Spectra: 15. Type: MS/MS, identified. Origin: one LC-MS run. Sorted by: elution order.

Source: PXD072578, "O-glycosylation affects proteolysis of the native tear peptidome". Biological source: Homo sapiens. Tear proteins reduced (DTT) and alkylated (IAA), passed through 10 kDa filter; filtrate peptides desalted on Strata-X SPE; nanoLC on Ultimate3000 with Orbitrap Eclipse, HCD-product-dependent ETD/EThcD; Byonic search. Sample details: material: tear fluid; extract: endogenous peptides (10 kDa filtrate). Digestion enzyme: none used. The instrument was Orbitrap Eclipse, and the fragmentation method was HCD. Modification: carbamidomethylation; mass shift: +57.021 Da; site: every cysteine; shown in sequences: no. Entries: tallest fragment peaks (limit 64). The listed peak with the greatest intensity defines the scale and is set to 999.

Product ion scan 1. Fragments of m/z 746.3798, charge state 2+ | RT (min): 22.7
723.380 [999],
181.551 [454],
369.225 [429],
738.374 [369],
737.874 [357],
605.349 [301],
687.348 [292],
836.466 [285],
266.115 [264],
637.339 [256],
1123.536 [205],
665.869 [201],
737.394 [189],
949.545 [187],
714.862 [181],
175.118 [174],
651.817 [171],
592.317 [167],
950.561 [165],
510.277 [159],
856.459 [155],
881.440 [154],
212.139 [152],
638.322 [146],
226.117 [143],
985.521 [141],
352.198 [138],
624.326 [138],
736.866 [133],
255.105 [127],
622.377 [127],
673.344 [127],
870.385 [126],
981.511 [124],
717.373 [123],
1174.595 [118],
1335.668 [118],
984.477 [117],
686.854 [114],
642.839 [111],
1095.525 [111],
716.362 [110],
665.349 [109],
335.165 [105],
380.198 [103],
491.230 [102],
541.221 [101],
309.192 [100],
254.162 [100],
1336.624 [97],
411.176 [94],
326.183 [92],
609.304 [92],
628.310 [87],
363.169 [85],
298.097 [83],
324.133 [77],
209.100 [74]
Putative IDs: {"(-17.03)-QGPPQQGGHPRPPR": "fairly confident, 90%"}
Peak identities: 175.118 y(1) +R; 369.225 y(3) +PP; 622.377 y(5) +PR; 266.115 b(3) +(-17.03)-QGP; 363.169 b(4) +P; 491.230 b(5) +Q; 870.385 b(9); 1123.536 b(11) +PR; 254.162 y(2)-H2O; 352.198 y(3)-NH3; 605.349 y(5)-NH3; 856.459 y(8)-NH3; 737.874 precursor-NH3++; 738.374 precursor-NH3++ iso1

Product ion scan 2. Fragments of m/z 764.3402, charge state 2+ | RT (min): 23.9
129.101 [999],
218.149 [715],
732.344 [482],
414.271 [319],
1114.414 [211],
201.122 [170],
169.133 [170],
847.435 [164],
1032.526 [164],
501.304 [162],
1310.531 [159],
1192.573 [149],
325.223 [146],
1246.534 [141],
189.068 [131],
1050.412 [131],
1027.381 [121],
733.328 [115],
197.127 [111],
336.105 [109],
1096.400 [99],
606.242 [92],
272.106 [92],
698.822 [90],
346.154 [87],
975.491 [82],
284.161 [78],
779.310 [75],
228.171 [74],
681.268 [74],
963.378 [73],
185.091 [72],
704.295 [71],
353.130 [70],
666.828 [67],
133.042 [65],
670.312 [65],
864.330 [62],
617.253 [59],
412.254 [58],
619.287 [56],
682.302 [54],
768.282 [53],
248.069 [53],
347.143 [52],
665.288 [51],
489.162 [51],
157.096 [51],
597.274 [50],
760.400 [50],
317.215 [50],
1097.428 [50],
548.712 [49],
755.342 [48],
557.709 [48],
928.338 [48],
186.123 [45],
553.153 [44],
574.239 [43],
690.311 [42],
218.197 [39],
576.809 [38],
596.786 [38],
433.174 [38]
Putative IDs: {"MGM(+15.99)CGKSCVSPVKA": "confident, 99%"}
Peak identities: 218.149 y(2) +KA; 317.215 y(3) +V; 414.271 y(4) +P; 501.304 y(5) +S; 760.400 y(7) +CV; 847.435 y(8) +S; 1192.573 y(11) +CGK; 596.786 y(11)++; 670.312 y(12)++ +M(+15.99); 698.822 y(13)++ +G; 189.068 b(2) +MG; 336.105 b(3) +M(+15.99); 553.153 b(5) +CG; 768.282 b(7) +KS; 1027.381 b(9) +CV; 1114.414 b(10) +S; 557.709 b(10)++; 606.242 b(11)++ +P; 1310.531 b(12) +V; 201.122 y(2)-NH3; 690.311 y(13)-NH3++; 272.106 b(3)-CH4SO; 617.253 b(6)-CH4SO; 963.378 b(9)-CH4SO; 1050.412 b(10)-CH4SO; 1096.400 b(10)-H2O; 548.712 b(10)-H2O++; 1246.534 b(12)-CH4SO; 732.344 precursor-CH4SO++; 755.342 precursor-H2O++; 157.096 int. SP-CO; 169.133 int. PV-CO; 185.091 int. SP; 186.123 int. GK; 197.127 int. PV; 228.171 int. VK; 248.069 int. SC; 284.161 int. VSP; 325.223 int. PVK; 346.154 int. CGK; 412.254 int. SPVK; 133.042 imm. C(cam)

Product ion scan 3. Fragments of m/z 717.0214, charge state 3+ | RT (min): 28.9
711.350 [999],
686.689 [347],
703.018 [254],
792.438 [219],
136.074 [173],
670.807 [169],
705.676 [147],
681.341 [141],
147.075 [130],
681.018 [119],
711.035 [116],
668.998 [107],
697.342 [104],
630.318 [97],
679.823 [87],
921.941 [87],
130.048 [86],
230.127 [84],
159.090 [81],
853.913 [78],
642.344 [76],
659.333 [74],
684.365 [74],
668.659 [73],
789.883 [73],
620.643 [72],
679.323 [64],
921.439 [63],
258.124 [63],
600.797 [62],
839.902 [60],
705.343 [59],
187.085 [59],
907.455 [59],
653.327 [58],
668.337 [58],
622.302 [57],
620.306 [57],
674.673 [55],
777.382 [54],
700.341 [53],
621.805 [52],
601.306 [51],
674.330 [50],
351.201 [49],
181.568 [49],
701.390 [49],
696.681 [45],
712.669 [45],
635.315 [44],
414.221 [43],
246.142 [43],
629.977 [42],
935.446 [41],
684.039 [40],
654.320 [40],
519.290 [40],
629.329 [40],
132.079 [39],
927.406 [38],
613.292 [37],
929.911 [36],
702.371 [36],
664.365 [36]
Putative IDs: {"AWRNRCQNRDVRQYVQ": "confident, 99%"}
Peak identities: 147.075 y(1) +Q; 246.142 y(2) +V; 792.438 y(6); 907.455 y(7) +D; 653.327 y(10)++ +QNR; 258.124 b(2) +AW; 414.221 b(3) +R; 684.365 b(5) +NR; 621.805 b(9)++; 679.323 b(10)++ +D; 130.048 y(1)-NH3; 613.292 b(9)-NH3++; 670.807 b(10)-NH3++; 230.127 a(2); 711.350 precursor-NH3+++; 136.074 imm. Y; 159.090 imm. W; 622.302 b(9)++ iso1; 679.823 b(10)++ iso1

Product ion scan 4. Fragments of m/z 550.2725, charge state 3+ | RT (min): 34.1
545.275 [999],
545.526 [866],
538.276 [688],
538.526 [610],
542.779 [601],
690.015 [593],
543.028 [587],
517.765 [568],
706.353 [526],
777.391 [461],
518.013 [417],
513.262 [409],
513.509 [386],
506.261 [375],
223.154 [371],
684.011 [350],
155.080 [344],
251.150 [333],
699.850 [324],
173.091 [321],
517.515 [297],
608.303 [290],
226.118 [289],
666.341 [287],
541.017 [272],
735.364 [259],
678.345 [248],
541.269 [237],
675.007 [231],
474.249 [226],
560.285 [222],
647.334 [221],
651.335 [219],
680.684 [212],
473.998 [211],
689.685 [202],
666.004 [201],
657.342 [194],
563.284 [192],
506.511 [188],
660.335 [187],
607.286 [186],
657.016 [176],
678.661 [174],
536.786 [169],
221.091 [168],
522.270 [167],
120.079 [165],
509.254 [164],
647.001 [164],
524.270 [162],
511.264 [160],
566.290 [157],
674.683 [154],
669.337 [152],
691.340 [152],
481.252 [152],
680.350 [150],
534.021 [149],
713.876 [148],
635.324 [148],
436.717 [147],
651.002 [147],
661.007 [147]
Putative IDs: {"HLAMAPNHAVVSRMD": "fairly confident, 90%"}
Peak identities: 607.286 y(5); 706.353 y(6) +V; 777.391 y(7) +A; 563.284 y(10)++ +PNH; 251.150 b(2) +HL; 524.270 b(5) +AMA; 735.364 b(7) +PN; 436.717 b(8)++ +H; 506.261 b(5)-H2O; 513.262 b(10)-NH3++; 223.154 a(2)

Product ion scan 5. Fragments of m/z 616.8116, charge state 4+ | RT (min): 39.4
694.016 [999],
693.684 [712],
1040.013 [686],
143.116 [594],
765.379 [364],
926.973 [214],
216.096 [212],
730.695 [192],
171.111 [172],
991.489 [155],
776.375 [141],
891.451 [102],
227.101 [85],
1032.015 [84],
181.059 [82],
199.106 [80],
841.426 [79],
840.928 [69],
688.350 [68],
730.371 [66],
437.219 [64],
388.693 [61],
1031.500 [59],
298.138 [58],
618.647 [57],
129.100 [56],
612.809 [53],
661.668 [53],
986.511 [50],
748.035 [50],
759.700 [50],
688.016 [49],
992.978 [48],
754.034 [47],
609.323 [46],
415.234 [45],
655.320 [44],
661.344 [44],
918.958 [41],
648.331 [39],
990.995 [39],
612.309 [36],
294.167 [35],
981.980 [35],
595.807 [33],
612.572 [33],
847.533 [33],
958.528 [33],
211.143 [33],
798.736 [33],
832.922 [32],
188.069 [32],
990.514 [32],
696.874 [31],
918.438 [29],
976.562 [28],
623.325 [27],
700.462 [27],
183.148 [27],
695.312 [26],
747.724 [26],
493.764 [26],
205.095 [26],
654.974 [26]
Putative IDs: {"AVSQPEATKCFQWQRNMRKV": "fairly confident, 90%"}
Peak identities: 623.325 y(9)++; 696.874 y(10)++ +F; 840.928 y(12)++ +KC; 891.451 y(13)++ +T; 926.973 y(14)++ +A; 991.489 y(15)++ +E; 661.344 y(15)+++; 1040.013 y(16)++ +P; 693.684 y(16)+++; 765.379 y(18)+++ +SQ; 171.111 b(2) +AV; 612.309 b(6); 688.350 y(10)-NH3++; 1031.500 y(16)-NH3++; 143.116 a(2); 199.106 int. PE-CO; 216.096 int. SQ; 227.101 int. PE; 298.138 int. PEA; 694.016 y(16)+++ iso1; 841.426 y(12)++ iso1

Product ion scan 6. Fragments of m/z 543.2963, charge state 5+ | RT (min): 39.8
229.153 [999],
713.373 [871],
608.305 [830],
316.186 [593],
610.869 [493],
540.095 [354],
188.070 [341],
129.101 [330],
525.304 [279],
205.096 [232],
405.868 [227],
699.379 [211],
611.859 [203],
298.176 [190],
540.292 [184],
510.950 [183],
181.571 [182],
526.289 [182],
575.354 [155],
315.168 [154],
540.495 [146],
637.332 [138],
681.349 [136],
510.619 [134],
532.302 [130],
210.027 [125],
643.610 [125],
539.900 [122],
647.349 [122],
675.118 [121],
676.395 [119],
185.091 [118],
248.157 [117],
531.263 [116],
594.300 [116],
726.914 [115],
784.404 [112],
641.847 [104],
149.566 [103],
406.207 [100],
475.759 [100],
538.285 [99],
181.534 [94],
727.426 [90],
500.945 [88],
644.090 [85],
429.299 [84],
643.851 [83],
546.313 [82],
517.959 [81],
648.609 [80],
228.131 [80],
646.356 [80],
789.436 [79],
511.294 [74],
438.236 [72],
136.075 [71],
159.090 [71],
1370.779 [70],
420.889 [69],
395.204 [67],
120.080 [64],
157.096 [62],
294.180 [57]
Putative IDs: {"AAKMEVKKCVDTMAYEKRVLITK": "fairly confident, 90%"}
Peak identities: 248.157 y(2) +TK; 429.299 y(7)++; 575.354 y(9)++ +YE; 610.869 y(10)++ +A; 676.395 y(11)++ +M; 726.914 y(12)++ +T; 531.263 b(5); 420.889 b(11)+++; 681.349 b(12)++ +T; 129.101 y(1)-H2O; 229.153 y(4)-NH3++; 539.900 precursor-NH3^5; 136.075 imm. Y

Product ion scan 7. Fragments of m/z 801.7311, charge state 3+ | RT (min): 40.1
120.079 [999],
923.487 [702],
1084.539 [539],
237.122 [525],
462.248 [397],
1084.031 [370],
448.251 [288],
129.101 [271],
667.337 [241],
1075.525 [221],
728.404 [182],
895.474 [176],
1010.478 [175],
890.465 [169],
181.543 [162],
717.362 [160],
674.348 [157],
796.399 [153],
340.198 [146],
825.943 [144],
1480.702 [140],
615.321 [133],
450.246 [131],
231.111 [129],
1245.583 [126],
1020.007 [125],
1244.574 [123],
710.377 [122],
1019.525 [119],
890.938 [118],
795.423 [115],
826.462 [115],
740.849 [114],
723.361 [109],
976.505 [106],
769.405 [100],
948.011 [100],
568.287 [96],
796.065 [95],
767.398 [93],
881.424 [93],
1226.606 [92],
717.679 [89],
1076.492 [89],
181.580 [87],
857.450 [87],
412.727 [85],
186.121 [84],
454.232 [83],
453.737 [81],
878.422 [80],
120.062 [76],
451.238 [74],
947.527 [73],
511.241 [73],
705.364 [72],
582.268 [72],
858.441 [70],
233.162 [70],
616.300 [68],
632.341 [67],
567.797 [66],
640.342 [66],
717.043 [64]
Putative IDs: {"KAGKGMHGGVPGGKQFIENGSEFA": "fairly confident, 90%"}
Peak identities: 237.122 y(2) +FA; 1480.702 y(14); 740.849 y(14)++; 710.377 b(7); 767.398 b(8) +G; 923.487 b(10) +GV; 462.248 b(10)++; 567.797 b(13)++ +PGG; 769.405 b(16)++ +KQF; 825.943 b(17)++ +I; 890.465 b(18)++ +E; 1019.525 b(21)++ +NGS; 1084.031 b(22)++ +E; 120.079 b(3)-H2O++; 453.737 b(10)-NH3++; 1075.525 b(22)-NH3++; 796.065 precursor-NH3+++; 340.198 int. PGGK; 615.321 int. PGGKQF; 796.399 precursor-NH3+++ iso1; 1084.539 b(22)++ iso1

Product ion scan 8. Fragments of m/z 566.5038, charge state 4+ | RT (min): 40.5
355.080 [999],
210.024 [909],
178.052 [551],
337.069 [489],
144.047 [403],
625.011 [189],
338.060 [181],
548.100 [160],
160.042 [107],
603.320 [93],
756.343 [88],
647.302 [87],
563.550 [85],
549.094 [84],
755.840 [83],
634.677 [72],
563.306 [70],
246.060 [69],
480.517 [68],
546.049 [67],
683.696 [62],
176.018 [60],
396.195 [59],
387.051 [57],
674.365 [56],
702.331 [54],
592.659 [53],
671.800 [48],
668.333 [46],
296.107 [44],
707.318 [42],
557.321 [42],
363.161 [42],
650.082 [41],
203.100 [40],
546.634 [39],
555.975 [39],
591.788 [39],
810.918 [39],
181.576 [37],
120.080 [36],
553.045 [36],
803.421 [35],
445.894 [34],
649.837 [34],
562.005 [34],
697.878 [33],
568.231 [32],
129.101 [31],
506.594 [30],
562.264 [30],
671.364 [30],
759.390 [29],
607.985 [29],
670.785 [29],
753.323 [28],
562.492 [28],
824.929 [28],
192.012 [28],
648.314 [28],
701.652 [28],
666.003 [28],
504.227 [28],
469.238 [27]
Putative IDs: {"CYCRIPACIAGERRYGTC": "fairly confident, 90%"}
Peak identities: 591.788 y(10)++; 671.800 y(11)++ +C; 707.318 y(12)++ +A; 755.840 y(13)++ +P; 504.227 y(13)+++; 647.302 y(16)+++ +CRI; 701.652 y(17)+++ +Y; 753.323 b(5); 296.107 a(2); 562.005 precursor-H2O++++; 756.343 y(13)++ iso1

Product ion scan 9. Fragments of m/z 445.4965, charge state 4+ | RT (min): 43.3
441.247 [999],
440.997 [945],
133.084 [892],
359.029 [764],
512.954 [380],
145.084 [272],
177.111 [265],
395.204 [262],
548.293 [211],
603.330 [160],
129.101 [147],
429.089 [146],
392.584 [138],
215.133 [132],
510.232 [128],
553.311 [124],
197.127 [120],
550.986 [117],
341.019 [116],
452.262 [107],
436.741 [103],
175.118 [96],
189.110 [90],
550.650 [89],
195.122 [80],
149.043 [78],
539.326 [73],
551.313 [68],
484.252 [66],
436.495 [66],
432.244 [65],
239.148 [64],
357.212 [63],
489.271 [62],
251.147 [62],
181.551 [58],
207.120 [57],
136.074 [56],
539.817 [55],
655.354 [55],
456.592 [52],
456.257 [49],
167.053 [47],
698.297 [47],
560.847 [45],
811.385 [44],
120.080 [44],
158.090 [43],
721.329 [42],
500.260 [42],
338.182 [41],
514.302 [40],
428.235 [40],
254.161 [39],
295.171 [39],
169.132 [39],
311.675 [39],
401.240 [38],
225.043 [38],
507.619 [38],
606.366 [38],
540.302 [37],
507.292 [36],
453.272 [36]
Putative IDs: {"ELARTLKRLGMDGYR": "confident, 99%"}
Peak identities: 175.118 y(1) +R; 338.182 y(2) +Y; 395.204 y(3) +G; 510.232 y(4) +D; 698.297 y(6) +GM; 811.385 y(7) +L; 484.252 y(8)++ +R; 548.293 y(9)++ +K; 655.354 y(11)++ +TL; 489.271 y(12)+++ +R; 512.954 y(13)+++ +A; 550.650 y(14)+++ +L; 158.090 y(1)-NH3; 452.262 b(4)-H2O; 553.311 b(5)-H2O; 560.847 b(10)-H2O++; 440.997 precursor-H2O++++; 441.247 precursor-NH3++++; 136.074 imm. Y; 550.986 y(14)+++ iso1

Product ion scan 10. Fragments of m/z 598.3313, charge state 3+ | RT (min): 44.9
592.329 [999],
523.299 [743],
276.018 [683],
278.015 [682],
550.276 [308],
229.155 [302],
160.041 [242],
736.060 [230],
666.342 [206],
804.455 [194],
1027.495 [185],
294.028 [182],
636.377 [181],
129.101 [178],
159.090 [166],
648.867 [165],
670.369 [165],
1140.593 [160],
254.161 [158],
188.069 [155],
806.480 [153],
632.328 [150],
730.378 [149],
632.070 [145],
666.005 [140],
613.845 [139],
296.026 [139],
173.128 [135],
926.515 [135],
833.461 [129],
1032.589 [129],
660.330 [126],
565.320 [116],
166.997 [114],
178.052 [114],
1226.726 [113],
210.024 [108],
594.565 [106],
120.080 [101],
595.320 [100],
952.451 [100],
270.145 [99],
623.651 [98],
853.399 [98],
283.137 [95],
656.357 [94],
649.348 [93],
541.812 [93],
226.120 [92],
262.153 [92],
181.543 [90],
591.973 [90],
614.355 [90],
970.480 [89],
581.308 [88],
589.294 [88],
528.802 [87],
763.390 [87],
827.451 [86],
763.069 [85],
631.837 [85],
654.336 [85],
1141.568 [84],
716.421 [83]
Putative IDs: {"QGPQRPPPEGLLPRPPG": "confident, 99%"}
Peak identities: 270.145 y(3) +PPG; 523.299 y(5) +PR; 262.153 y(5)++; 636.377 y(6) +L; 806.480 y(8) +GL; 1032.589 y(10) +PE; 565.320 y(11)++ +P; 613.845 y(12)++ +P; 804.455 y(15)++ +PQR; 283.137 b(3) +QGP; 550.276 b(5)-NH3; 970.480 b(9)-NH3; 1027.495 b(10)-NH3; 1140.593 b(11)-NH3; 592.329 precursor-H2O+++

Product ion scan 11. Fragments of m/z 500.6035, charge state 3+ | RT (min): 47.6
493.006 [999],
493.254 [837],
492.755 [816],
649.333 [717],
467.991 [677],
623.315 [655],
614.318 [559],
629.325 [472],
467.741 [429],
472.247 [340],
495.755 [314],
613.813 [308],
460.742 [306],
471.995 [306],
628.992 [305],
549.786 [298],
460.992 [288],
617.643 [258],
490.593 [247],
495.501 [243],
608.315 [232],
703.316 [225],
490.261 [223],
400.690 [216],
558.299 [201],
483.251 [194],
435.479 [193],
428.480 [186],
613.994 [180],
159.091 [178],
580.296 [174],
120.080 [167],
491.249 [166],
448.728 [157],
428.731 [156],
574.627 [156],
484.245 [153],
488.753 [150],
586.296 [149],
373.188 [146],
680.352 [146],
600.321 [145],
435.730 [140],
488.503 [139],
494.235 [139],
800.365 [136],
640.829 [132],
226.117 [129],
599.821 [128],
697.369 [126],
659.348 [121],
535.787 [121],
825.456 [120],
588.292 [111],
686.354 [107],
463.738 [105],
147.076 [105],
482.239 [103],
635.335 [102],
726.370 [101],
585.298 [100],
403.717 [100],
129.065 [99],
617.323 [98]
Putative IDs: {"KRDSPIQCIQAIA": "confident, 99%"}
Peak identities: 686.354 y(12)++; 825.456 b(7); 549.786 b(9)++ +CI; 613.813 b(10)++ +Q; 649.333 b(11)++ +A; 484.245 b(8)-H2O++; 640.829 b(11)-NH3++; 697.369 b(12)-NH3++

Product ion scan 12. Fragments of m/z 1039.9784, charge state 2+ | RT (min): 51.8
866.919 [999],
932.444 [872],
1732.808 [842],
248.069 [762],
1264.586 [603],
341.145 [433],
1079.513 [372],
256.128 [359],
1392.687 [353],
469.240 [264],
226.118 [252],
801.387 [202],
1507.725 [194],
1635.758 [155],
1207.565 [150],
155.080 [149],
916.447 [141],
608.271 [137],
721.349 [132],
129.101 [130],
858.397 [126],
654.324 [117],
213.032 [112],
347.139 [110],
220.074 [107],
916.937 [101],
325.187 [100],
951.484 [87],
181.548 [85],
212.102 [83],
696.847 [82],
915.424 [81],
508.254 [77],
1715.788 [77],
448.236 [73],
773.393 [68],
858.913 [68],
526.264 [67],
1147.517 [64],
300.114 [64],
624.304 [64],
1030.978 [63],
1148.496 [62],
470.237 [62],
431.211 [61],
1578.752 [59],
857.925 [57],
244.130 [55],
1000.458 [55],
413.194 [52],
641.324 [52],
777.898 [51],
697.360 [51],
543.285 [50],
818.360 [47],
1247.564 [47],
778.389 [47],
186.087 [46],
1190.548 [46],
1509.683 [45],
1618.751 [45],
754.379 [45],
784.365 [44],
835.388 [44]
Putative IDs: {"SCVPGADKGQFPNLCRLC": "confident, 99%"}
Peak identities: 448.236 y(3) +RLC; 608.271 y(4) +C; 721.349 y(5) +L; 835.388 y(6) +N; 932.444 y(7) +P; 1079.513 y(8) +F; 1207.565 y(9) +Q; 1264.586 y(10) +G; 1392.687 y(11) +K; 696.847 y(11)++; 1507.725 y(12) +D; 1578.752 y(13) +A; 1635.758 y(14) +G; 1732.808 y(15) +P; 866.919 y(15)++; 916.447 y(16)++ +V; 248.069 b(2) +SC; 347.139 b(3) +V; 1000.458 b(10); 1147.517 b(11) +F; 431.211 y(3)-NH3; 818.360 y(6)-NH3; 915.424 y(7)-NH3; 1190.548 y(9)-NH3; 1247.564 y(10)-NH3; 1618.751 y(14)-NH3; 1715.788 y(15)-NH3; 857.925 y(15)-H2O++; 858.397 y(15)-NH3++; 220.074 a(2); 1030.978 precursor-H2O++; 155.080 int. PG; 186.087 int. GQ; 212.102 int. PN; 226.118 int. PGA; 244.130 int. DK; 325.187 int. PNL; 341.145 int. PGAD; 469.240 int. PGADK; 526.264 int. PGADKG

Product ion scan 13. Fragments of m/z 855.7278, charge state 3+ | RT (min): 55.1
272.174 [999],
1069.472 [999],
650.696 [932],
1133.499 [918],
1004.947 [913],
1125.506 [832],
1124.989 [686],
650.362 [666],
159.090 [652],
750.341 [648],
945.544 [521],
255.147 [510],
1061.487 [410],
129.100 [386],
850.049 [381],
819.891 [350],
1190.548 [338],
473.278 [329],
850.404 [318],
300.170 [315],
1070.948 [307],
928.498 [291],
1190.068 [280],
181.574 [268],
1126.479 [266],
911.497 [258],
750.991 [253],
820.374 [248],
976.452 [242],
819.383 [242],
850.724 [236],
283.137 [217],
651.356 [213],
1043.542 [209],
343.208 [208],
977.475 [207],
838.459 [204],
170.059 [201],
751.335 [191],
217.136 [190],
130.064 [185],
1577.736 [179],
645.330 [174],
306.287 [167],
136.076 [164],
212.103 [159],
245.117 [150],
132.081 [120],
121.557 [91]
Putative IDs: {"WLQEGGQECECKDWFLRAPR": "fairly confident, 90%"}
Peak identities: 272.174 y(2) +PR; 343.208 y(3) +A; 945.544 y(7); 473.278 y(7)++; 819.383 y(12)++; 976.452 y(15)++ +GQE; 1004.947 y(16)++ +G; 1069.472 y(17)++ +E; 1133.499 y(18)++ +Q; 1190.068 y(19)++ +L; 300.170 b(2) +WL; 255.147 y(2)-NH3; 928.498 y(7)-NH3; 1043.542 y(8)-NH3; 1124.989 y(18)-NH3++; 850.049 precursor-NH3+++; 159.090 imm. W; 819.891 y(12)++ iso1

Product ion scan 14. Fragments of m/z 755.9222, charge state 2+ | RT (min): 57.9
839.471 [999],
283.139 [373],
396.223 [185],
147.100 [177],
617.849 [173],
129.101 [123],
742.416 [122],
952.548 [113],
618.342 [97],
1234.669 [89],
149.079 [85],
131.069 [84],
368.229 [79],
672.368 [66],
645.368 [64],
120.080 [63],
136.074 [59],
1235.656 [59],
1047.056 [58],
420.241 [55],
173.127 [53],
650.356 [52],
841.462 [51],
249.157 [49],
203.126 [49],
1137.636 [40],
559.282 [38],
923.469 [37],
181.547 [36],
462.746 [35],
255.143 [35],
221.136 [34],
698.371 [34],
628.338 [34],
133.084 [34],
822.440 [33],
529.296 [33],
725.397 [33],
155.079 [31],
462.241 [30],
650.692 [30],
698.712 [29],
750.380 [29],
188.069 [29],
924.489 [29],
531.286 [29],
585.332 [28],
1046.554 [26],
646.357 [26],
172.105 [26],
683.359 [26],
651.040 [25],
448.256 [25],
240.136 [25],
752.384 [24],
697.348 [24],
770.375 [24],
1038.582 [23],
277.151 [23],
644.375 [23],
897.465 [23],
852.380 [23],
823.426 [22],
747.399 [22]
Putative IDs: {"YLPGQLPPPPLYR": "confident, 99%"}
Peak identities: 645.368 y(5); 742.416 y(6) +P; 839.471 y(7) +P; 420.241 y(7)++; 952.548 y(8) +L; 1137.636 y(10) +GQ; 1234.669 y(11) +P; 617.849 y(11)++; 277.151 b(2) +YL; 559.282 b(5) +PGQ; 672.368 b(6) +L; 531.286 y(4)-NH3; 628.338 y(5)-NH3; 725.397 y(6)-NH3; 822.440 y(7)-NH3; 752.384 b(7)-NH3; 249.157 a(2); 644.375 a(6); 747.399 precursor-NH3++; 155.079 int. PG; 283.139 int. PGQ; 396.223 int. LPGQ; 136.074 imm. Y

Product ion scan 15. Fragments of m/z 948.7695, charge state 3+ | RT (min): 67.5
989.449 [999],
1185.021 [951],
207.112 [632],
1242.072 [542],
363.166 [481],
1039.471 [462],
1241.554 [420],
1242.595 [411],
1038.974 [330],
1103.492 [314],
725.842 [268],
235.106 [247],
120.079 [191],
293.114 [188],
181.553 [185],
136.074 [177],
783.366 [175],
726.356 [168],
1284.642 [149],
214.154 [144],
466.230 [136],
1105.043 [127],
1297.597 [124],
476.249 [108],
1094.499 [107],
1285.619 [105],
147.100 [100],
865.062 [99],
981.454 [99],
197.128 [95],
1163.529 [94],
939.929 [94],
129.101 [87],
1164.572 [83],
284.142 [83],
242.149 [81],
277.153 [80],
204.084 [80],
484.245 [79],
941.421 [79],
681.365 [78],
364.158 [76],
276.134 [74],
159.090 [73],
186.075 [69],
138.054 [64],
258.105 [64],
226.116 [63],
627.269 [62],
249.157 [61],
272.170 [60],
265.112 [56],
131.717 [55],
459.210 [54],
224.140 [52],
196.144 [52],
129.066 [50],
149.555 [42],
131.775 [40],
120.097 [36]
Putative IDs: {"SFQIYEVPWEDRMSLVNSRCQEA": "fairly confident, 90%"}
Peak identities: 1163.529 y(10); 725.842 y(12)++ +RM; 783.366 y(13)++ +D; 989.449 y(16)++ +PWE; 1038.974 y(17)++ +V; 1103.492 y(18)++ +E; 1185.021 y(19)++ +Y; 1241.554 y(20)++ +I; 235.106 b(2) +SF; 363.166 b(3) +Q; 476.249 b(4) +I; 941.421 b(15)++; 1094.499 y(18)-H2O++; 1039.471 b(17)-NH3++; 207.112 a(2); 197.128 int. VP; 214.154 int. QI-CO; 242.149 int. QI; 249.157 int. IY-CO; 258.105 int. QE; 276.134 int. FQ; 277.153 int. IY; 120.079 imm. F; 136.074 imm. Y; 159.090 imm. W